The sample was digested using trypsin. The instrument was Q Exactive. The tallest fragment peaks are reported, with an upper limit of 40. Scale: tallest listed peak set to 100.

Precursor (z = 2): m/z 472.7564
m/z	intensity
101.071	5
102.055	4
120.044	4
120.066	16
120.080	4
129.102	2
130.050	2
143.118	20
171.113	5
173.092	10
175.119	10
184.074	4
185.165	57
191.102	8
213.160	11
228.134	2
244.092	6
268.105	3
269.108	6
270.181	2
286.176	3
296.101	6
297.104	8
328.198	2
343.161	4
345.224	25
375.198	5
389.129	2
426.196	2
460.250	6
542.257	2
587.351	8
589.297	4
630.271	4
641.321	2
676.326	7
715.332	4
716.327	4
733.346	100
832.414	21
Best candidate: GIQDAGVIAT
Confidence: 99%
PTMs: none; Precursor mass error: +0.8 ppm; Bonds covered: 5 of 9; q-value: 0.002; Precursor neutral mass: 943.498 Da; Peptide ends: one end was not made by the enzyme; Order not shown by the fragments: G1-I2, Q3-G6
Ion assignments:
- 101.071: Imm-Q
- 102.055: y1-H2O
- 120.066: y1
- 143.118: a2
- 171.113: b2
- 173.092: y2-H2O
- 191.102: y2
- 286.176: y3-H2O
- 542.257: b6
- 641.321: b7